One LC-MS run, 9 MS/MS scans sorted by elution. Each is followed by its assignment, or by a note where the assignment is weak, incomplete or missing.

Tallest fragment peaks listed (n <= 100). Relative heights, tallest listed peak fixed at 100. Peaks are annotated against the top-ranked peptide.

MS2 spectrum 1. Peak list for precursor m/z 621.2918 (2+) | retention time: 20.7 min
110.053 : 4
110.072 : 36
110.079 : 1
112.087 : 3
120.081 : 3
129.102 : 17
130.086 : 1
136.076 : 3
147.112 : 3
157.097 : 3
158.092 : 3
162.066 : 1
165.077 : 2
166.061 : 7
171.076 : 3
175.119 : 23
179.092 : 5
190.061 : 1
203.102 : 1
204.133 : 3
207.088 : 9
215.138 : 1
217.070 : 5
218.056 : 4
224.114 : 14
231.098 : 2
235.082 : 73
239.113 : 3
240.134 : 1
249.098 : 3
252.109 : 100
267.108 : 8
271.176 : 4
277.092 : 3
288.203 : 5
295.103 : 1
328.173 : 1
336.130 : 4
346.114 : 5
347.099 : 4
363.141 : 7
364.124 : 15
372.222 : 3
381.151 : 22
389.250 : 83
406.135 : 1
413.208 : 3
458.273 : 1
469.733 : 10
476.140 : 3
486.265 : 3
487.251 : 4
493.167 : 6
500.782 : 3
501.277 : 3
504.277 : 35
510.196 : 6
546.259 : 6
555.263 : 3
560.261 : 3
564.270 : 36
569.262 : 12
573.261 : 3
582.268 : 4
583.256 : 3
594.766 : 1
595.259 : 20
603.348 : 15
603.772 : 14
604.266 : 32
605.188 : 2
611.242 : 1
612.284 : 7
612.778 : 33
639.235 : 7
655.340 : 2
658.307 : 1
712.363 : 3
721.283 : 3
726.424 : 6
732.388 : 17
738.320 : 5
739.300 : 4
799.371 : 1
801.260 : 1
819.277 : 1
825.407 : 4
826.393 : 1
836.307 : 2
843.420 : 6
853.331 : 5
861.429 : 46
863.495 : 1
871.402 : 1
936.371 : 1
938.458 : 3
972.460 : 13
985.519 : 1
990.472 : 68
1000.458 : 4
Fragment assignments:
175.12  y1 +R
288.20  y2 +L
389.25  y3 +T
504.28  y4 +N(deam)
603.35  y5 +V
732.39  y6 +E
861.43  y7 +E
990.47  y8 +E
564.27  y9^2 +H
252.11  b2 +NH
381.15  b3 +E
510.20  b4 +E
639.24  b5 +E
853.33  b7 +VN(deam)
158.09  y1-17
271.18  y2-17
372.22  y3-17
486.27  y4-18
487.25  y4-17
843.42  y7-18
972.46  y8-18
555.26  y9-18^2
235.08  b2-17
363.14  b3-18
364.12  b3-17
493.17  b4-17
721.28  b6-17
836.31  b7-17
936.37  b8-18
224.11  a2
611.24  a5
612.28  precursor-18^2
612.78  precursor-17^2
215.14  internal TL
239.11  internal HE-28
249.10  internal HE-18
267.11  internal HE
110.07  imm H
112.09  imm R-17
Assignment: NHEEEVN(deam)TLR (0.99)
Bond coverage: 9 of 9 | From protein: Keratin, type I cuticular Ha4 (KRT34, O76011) | Species: Homo sapiens | Precursor neutral mass: 1240.569 Da

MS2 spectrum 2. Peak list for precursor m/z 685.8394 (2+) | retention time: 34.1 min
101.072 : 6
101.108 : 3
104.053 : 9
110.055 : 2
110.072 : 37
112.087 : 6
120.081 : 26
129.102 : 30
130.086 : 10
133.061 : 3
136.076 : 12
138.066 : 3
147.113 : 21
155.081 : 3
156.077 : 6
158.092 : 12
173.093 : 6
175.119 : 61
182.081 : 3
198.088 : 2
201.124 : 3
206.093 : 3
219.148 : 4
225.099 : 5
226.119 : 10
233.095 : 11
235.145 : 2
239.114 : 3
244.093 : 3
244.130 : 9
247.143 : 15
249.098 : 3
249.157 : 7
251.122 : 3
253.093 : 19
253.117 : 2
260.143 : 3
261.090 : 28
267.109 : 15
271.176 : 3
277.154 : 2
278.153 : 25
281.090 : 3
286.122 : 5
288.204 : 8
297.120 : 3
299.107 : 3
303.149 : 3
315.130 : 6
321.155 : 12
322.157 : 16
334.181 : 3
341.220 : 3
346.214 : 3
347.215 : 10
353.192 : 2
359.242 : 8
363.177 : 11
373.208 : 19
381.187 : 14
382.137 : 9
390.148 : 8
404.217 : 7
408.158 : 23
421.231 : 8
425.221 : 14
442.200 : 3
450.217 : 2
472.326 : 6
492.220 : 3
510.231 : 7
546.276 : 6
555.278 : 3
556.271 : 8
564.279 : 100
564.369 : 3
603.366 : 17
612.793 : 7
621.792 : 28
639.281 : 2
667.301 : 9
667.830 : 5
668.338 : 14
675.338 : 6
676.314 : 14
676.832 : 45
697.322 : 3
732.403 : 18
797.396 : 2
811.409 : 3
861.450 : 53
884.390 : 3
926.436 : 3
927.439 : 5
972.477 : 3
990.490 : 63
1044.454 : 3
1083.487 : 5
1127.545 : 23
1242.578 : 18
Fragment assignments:
175.12  y1 +R
288.20  y2 +L
359.24  y3 +A
472.33  y4 +L
603.37  y5 +M
732.40  y6 +E
861.45  y7 +E
990.49  y8 +E
1127.55  y9 +H
564.28  y9^2
1242.58  y10 +N(deam)
621.79  y10^2
244.13  b2 +KN(deam)
381.19  b3 +H
510.23  b4 +E
639.28  b5 +E
1083.49  b9
158.09  y1-17
271.18  y2-17
972.48  y8-18
555.28  y9-18^2
612.79  y10-18^2
226.12  b2-18
363.18  b3-18
492.22  b4-18
101.11  a1
353.19  a3
676.83  precursor-18^2
225.10  internal N(deam)H-28
233.10  internal EM-28
239.11  internal HE-28
249.10  internal HE-18
253.09  internal N(deam)H
261.09  internal EM
267.11  internal HE
382.14  internal N(deam)HE
104.05  imm M
110.07  imm H
112.09  imm R-17
Assignment: KN(deam)HEEEMLALR (0.99)
Bond coverage: 10 of 10 | From protein: Keratin, type I cytoskeletal 16 (KRT16, P08779) | Species: Homo sapiens | Precursor neutral mass: 1369.664 Da

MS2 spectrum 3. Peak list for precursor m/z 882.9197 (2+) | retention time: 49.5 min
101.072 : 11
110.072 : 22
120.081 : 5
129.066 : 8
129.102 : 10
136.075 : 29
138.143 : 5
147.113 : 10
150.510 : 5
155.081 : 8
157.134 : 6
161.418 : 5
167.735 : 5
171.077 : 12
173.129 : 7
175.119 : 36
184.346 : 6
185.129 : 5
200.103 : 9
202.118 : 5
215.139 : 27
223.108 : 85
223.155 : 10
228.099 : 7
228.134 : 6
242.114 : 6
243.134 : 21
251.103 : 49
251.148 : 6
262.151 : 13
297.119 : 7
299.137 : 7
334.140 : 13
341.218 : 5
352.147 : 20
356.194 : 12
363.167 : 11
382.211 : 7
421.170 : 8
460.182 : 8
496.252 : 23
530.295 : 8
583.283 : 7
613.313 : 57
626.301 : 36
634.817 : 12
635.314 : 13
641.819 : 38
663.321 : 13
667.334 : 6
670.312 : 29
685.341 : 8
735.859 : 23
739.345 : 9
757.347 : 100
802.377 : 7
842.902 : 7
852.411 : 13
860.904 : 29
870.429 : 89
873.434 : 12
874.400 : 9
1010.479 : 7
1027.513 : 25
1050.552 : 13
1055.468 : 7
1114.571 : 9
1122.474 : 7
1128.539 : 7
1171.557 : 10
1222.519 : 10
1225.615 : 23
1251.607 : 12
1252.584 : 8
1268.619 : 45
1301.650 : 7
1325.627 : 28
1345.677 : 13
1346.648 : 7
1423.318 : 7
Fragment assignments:
175.12  y1 +R
262.15  y2 +S
496.25  y4 +SF
583.28  y5 +S
670.31  y6 +S
757.35  y7 +S
870.43  y8 +I
251.10  b2 +SY
352.15  b3 +T
739.35  y7-18
852.41  y8-18
334.14  b3-18
421.17  b4-18
223.11  a2
242.11  internal SGP
299.14  internal SGPG
120.08  imm F
136.08  imm Y
Assignment: SYTSGPGSRISSSSFSR via the M+2 peak (0.99)
Bond coverage: 9 of 16 | From protein: Keratin, type II cytoskeletal 8 (KRT8, P05787) | Species: Homo sapiens | Precursor neutral mass: 1763.825 Da (M+2 peak)

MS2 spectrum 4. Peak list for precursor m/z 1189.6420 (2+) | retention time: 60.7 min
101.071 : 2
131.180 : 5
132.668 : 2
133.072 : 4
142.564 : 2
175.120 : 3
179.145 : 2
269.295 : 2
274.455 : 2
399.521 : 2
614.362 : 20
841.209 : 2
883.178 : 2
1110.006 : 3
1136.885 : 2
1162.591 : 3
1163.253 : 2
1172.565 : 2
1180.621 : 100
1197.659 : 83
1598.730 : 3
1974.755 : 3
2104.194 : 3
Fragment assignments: nothing assigned
Assignment: unknown
Precursor neutral mass: 2377.269 Da

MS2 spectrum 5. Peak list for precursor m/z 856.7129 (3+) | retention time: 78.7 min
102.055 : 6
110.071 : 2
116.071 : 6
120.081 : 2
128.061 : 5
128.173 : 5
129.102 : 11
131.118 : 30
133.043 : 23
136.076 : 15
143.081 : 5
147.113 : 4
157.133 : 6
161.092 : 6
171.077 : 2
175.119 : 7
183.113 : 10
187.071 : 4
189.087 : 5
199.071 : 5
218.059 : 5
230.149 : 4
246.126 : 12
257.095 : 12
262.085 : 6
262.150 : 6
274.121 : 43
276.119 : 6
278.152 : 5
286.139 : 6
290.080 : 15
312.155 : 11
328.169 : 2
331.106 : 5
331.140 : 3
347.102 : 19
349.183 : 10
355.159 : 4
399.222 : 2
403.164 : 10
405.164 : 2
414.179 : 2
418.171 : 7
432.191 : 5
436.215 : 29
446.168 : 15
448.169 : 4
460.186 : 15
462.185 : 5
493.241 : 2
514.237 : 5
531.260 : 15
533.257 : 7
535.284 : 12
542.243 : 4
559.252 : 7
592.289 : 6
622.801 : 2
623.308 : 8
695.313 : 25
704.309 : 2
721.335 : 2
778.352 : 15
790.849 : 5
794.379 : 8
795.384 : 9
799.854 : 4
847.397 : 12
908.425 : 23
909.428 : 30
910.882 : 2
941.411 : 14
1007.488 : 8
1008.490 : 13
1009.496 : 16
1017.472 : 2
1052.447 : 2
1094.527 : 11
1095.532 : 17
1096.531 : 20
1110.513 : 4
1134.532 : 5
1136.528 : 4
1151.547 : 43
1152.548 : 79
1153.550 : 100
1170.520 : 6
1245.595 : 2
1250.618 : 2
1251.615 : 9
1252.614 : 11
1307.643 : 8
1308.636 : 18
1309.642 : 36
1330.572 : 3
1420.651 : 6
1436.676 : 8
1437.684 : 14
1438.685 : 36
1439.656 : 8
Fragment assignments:
147.11  y1 +K
278.15  y2 +M
592.29  y4 +WQ
721.34  y5 +E
778.35  y6 +G
941.41  y7 +Y
1170.52  y9 +TQ
910.88  y14^2
1110.51  y18^2
189.09  b2 +ST
129.10  y1-18
704.31  y5-17
1052.45  y8-17
171.08  b2-18
331.11  b3-18
161.09  a2
102.06  imm E
133.04  imm C(cam)
136.08  imm Y
Assignment: STC(cam)GLTKPETYC(cam)TQYGEWQMK (0.90)
Bond coverage: 10 of 20 | From protein: Laminin subunit beta-3 (LAMB3, Q13751) | Species: Homo sapiens | Precursor neutral mass: 2567.117 Da | Cleavage: one end was not made by the enzyme

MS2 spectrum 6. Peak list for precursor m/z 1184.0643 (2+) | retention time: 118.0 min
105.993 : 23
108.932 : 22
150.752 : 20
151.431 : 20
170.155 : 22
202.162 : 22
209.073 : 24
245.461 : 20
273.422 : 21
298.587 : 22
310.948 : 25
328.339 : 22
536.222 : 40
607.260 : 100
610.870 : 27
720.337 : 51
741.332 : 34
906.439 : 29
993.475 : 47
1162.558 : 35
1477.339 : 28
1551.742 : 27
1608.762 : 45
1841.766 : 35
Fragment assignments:
536.22  y5
607.26  y6 +A
720.34  y7 +L
906.44  y9 +SV
993.48  y10 +S
741.33  b9-18
Assignment: GSC(cam)GIGGGIGGGSSRISSVLAGGSC(cam)R via the M+1 peak (0.60)
Precursor neutral mass: 2366.114 Da (M+1 peak)

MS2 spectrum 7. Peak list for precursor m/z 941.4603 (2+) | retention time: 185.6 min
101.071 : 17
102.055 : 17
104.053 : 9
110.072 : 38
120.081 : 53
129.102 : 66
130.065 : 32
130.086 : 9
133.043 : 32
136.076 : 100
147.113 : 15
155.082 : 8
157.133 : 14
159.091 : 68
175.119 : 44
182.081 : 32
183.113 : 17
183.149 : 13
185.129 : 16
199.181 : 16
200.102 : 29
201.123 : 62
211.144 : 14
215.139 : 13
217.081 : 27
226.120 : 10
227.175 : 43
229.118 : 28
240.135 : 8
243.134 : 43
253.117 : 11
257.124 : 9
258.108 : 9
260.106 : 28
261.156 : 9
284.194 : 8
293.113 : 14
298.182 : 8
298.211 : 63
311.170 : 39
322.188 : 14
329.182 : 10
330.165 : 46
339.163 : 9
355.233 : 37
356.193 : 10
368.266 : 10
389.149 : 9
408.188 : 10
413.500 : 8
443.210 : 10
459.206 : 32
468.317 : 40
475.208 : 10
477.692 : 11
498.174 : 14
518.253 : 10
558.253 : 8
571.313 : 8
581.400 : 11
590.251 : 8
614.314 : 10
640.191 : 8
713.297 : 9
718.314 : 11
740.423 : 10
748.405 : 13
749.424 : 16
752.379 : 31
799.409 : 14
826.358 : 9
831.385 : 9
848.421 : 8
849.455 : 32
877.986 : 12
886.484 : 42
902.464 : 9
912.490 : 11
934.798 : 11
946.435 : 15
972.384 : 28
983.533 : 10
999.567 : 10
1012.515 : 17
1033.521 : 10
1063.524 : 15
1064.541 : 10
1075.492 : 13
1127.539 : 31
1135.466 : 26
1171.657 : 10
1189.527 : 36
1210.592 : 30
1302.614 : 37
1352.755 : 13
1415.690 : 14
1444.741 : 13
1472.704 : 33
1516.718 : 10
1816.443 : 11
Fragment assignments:
182.08  y1 +Y
253.12  y2 +A
752.38  y6
217.08  b2 +TD
330.17  b3 +L
459.21  b4 +E
590.25  b5 +M
718.31  b6 +Q
831.39  b7 +I
1516.72  b13
1033.52  y9-18
101.07  imm Q
102.06  imm E
104.05  imm M
136.08  imm Y
Assignment: TDLEMQIEGLKEELAY (0.95)
Bond coverage: 10 of 15 | Precursor neutral mass: 1880.906 Da | Cleavage: one end was not made by the enzyme

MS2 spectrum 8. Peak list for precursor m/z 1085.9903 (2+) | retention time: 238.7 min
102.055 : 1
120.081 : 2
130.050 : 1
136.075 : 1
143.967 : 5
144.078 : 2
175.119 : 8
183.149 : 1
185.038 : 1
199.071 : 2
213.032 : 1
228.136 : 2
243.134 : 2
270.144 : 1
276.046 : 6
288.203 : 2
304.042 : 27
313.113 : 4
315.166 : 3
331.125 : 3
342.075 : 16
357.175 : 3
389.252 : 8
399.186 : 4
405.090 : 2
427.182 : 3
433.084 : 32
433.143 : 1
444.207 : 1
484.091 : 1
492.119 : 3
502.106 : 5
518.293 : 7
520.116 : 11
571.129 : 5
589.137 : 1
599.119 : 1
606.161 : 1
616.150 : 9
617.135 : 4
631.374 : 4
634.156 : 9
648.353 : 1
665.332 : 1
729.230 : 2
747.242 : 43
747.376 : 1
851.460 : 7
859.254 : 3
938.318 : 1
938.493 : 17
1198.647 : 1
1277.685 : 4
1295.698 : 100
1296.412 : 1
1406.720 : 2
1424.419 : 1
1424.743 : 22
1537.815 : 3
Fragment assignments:
175.12  y1 +R
288.20  y2 +L
389.25  y3 +T
518.29  y4 +E
631.37  y5 +I
851.46  y7 +GY
938.49  y8 +S
1198.65  y10 +LF
1295.70  y11 +P
648.35  y11^2
1424.74  y12 +E
1537.82  y13 +L
304.04  b2 +C(pyrocam)C(cam)
433.08  b3 +E
520.12  b4 +S
634.16  b5 +N
747.24  b6 +L
1277.69  y11-18
1406.72  y12-18
502.11  b4-18
616.15  b5-18
617.14  b5-17
729.23  b6-18
859.25  b7-17
276.05  a2
405.09  a3
492.12  a4
606.16  a5
228.14  internal NL
243.13  internal LE
313.11  internal ESN-18
315.17  internal SNL
331.13  internal ESN
357.18  internal NLE
444.21  internal ESNL
665.33  internal PLFSGY
102.06  imm E
120.08  imm F
136.08  imm Y
Assignment: C(pyrocam)C(cam)ESNLEPLFSGYIETLR (0.90)
Bond coverage: 14 of 17 | From protein: Keratin, type II cuticular Hb5 (KRT85, P78386) | Species: Homo sapiens | Precursor neutral mass: 2169.966 Da

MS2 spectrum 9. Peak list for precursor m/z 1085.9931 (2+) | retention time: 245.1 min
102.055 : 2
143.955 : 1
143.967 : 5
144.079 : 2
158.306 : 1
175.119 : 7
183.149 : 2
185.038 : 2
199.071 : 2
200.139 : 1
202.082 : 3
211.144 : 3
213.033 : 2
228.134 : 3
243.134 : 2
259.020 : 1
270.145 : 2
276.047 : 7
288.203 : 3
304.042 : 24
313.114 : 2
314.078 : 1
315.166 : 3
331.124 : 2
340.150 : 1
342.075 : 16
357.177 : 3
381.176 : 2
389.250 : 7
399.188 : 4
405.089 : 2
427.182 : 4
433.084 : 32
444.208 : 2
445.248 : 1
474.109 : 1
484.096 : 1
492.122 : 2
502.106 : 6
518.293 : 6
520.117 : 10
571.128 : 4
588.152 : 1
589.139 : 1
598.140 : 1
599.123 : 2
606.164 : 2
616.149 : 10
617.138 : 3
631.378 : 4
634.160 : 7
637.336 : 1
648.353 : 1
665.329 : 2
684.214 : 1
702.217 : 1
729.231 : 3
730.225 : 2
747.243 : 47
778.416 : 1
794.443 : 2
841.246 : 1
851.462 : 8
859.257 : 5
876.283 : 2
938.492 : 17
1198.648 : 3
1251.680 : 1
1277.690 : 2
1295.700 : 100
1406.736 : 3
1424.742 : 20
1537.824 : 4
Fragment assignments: nothing assigned
Assignment: none found
Precursor neutral mass: 2169.972 Da

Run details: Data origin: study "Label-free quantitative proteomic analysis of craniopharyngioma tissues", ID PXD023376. Species: Homo sapiens. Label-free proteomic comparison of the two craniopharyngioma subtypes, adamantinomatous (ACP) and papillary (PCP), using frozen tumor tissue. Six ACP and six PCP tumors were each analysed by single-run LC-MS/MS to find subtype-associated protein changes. Sample conditions: material: tumor tissue; clinical group: adamantinomatous craniopharyngioma. Enzyme: trypsin. The fragmentation method was HCD, and the measurements were made on Q Exactive Plus.